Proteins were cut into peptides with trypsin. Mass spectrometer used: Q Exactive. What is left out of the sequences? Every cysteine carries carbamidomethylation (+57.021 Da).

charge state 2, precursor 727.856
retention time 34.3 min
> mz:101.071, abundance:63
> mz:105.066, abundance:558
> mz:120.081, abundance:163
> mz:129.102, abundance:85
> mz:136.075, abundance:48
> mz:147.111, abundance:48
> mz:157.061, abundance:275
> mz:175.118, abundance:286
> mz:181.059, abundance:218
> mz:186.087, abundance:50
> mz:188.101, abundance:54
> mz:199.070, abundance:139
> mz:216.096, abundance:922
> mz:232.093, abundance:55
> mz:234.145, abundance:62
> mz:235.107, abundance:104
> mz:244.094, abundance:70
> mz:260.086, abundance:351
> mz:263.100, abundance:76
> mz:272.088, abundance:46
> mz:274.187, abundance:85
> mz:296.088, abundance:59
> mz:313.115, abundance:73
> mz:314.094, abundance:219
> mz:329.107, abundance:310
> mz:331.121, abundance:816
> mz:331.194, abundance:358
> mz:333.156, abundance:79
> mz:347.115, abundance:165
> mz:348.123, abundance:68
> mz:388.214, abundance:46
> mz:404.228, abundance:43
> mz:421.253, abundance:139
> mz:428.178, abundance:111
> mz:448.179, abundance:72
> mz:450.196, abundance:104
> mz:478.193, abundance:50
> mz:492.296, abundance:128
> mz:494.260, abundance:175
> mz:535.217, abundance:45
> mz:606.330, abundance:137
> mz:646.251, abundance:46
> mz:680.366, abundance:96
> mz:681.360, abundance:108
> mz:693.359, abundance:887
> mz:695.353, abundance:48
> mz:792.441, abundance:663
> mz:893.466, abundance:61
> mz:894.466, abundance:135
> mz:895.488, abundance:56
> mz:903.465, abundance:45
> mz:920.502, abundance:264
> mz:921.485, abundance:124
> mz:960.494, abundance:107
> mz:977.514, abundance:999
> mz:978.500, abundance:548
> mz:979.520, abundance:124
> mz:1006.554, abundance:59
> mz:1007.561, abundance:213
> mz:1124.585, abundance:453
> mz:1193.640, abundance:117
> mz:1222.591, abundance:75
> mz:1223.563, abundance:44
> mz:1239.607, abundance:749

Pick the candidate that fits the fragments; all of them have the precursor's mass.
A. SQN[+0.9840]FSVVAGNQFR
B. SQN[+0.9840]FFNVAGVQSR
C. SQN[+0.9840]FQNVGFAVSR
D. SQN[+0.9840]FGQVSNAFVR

Option D.

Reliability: 99%
Peak identities: 101.071 Q immonium, 120.081 F immonium, 175.118 y1, 186.087 int(GQ), 188.101 a2, 199.070 b2-NH3, 216.096 b2, 235.107 int(N[+0.9840]F-CO), 244.094 int(QN[+0.9840]), 263.100 int(N[+0.9840]F), 274.187 y2, 313.115 b3-H2O, 314.094 b3-NH3, 331.121 b3, 333.156 int(FGQ), 388.214 y7-NH3(2+), 404.228 y3-NH3, 421.253 y3, 448.179 int(QN[+0.9840]FG), 450.196 a4, 478.193 b4, 492.296 y4, 535.217 b5, 606.330 y5, 646.251 b6-NH3, 693.359 y6, 792.441 y7, 903.465 y8-NH3, 920.502 y8, 960.494 y9-NH3, 977.514 y9, 1124.585 y10, 1222.591 y11-NH3, 1239.607 y11